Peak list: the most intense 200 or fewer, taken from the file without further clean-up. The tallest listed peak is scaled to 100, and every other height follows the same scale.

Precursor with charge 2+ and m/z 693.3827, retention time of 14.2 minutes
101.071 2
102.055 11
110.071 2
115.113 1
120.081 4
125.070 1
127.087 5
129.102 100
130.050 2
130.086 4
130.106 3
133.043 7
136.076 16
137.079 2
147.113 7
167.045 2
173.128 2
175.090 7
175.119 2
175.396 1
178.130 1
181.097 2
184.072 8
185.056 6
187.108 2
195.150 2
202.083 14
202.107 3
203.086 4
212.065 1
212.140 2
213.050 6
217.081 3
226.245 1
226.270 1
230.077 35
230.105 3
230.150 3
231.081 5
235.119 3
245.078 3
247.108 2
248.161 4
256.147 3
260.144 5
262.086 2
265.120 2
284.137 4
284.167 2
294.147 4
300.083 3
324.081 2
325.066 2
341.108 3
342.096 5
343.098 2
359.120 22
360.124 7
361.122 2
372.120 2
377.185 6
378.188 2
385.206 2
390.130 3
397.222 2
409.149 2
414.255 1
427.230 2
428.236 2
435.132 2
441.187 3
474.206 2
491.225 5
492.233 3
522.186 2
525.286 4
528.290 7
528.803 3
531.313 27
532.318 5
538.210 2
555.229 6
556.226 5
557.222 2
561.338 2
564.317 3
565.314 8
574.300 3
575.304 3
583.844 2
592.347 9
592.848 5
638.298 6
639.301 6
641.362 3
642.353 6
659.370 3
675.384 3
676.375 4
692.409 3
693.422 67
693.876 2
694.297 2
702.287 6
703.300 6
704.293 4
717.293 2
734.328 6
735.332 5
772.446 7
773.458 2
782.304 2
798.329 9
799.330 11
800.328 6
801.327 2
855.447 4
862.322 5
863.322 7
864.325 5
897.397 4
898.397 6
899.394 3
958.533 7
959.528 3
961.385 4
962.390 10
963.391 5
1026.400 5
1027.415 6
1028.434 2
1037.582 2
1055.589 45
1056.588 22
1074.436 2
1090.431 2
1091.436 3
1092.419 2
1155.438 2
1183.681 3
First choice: AMKPWIQPK[Carboxymethyl]TK
Est. probability: 0.75
Measured neutral mass: 1384.751 Da
Annotation:
101.071 → immonium Q
129.102 → y1-H2O
130.086 → y1-NH3
130.106 → y1-H2O isotope
147.113 → y1
175.090 → a2
230.150 → y2-H2O
248.161 → y2
385.206 → PK[Carboxymethyl]T internal
397.222 → PWI internal
428.236 → b4
528.290 → y8^2
531.313 → y4
532.318 → y4 isotope
583.844 → y9-NH3^2
592.347 → y9^2
592.848 → y9^2 isotope
641.362 → y5-H2O
642.353 → y5-NH3
659.370 → y5
772.446 → y6
855.447 → b7
958.533 → y7
959.528 → y7 isotope
1037.582 → y8-H2O
1055.589 → y8
1056.588 → y8 isotope
1183.681 → y9

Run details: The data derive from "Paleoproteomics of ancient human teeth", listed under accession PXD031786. Organism of origin: Homo sapiens. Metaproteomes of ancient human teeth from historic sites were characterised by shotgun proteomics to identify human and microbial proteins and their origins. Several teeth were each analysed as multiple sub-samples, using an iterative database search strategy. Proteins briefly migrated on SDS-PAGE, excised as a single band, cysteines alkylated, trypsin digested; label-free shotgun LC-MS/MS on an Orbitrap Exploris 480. Sample conditions: material: ancient tooth. Enzyme: trypsin. The mass spectrometer was Orbitrap Exploris 480.